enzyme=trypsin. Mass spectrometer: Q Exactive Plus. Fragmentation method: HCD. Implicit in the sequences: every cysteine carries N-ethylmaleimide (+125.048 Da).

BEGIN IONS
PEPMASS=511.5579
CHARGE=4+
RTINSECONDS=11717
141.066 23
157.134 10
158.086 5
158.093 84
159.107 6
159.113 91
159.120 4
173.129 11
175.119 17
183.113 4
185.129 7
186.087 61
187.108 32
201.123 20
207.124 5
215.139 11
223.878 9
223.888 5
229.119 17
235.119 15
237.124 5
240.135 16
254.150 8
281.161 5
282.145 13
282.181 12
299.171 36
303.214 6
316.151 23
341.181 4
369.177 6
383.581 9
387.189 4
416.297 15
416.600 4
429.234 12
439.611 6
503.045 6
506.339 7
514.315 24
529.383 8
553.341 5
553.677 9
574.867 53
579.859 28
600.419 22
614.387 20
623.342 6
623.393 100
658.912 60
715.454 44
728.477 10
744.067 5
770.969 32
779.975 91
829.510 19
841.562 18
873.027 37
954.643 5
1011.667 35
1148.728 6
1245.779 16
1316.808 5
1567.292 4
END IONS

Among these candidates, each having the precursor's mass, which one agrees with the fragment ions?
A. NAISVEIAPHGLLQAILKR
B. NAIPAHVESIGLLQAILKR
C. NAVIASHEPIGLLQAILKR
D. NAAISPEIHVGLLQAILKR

Answer: A (NAISVEIAPHGLLQAILKR). b and y ions matched in the spectrum: 25 for A, 13 for B, 11 for C and 12 for D.

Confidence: 0.99
Peak assignments: {"157.13": "int. AI-CO", "158.09": "a2", "159.11": "int. SV-CO", "173.13": "int. IS-CO", "175.12": "y1", "183.11": "int. IS-H2O", "185.13": "int. AI", "186.09": "b2", "187.11": "int. SV", "201.12": "int. IS", "207.12": "int. PH-CO", "229.12": "int. VE", "235.12": "int. PH", "281.16": "b3-H2O", "282.15": "b3-NH3", "282.18": "int. IAP", "299.17": "b3", "303.21": "y2", "316.15": "int. SVE", "369.18": "b4-NH3", "383.58": "y10+++", "416.30": "y3", "429.23": "int. ISVE", "439.61": "y12+++", "506.34": "y9++", "529.38": "y4", "553.34": "y15+++", "553.68": "y15+++ iso1", "574.87": "y10++", "600.42": "y5", "623.39": "y11++", "658.91": "y12++", "715.45": "y13++", "728.48": "y6", "770.97": "y14-H2O++", "779.98": "y14++", "829.51": "y15++", "841.56": "y7", "873.03": "y16++", "954.64": "y8", "1011.67": "y9", "1148.73": "y10", "1245.78": "y11", "1316.81": "y12"}